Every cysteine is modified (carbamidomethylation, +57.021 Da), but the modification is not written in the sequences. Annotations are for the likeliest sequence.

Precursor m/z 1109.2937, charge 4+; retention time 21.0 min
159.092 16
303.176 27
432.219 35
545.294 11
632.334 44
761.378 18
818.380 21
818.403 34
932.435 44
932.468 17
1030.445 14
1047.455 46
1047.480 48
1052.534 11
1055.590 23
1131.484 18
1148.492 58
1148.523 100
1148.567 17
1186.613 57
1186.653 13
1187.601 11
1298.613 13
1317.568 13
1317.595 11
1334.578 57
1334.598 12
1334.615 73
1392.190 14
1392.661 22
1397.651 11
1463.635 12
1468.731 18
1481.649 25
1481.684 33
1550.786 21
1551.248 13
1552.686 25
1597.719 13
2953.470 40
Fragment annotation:
159.092 → imm(W)
303.176 → y2
432.219 → y3
545.294 → y4
632.334 → y5
761.378 → y6
818.403 → y7
932.435 → y8
1030.445 → y9-NH3
1047.480 → y9
1055.590 → b9
1131.484 → y10-NH3
1148.523 → y10
1186.613 → b10
1317.568 → y11-NH3
1334.598 → y11
1392.190 → b24^2
1463.635 → y12-H2O
1468.731 → b13-NH3
1481.649 → y12
1550.786 → b27^2
1552.686 → y13
2953.470 → b26
Peptide call: LLDKETLQNMPTTPENIKDQVQMDVAFWTDNGESLEQR (confidence 0.90)
Formula: C190H301N51O67S2; Theoretical neutral mass: 4433.1155 Da; Precursor mass error: +6.8 ppm; Explained intensity: 60%; Precursor neutral mass: 4433.146 Da

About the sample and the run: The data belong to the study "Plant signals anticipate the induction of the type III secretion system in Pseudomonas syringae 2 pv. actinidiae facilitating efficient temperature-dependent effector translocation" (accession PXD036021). Sampled organism(s): Pseudomonas syringae. Sample details: material: culture supernatant (secretome); medium: hrp-inducing minimal medium (HIM). Proteolysis: trypsin. Analysis was carried out on TripleTOF 5600.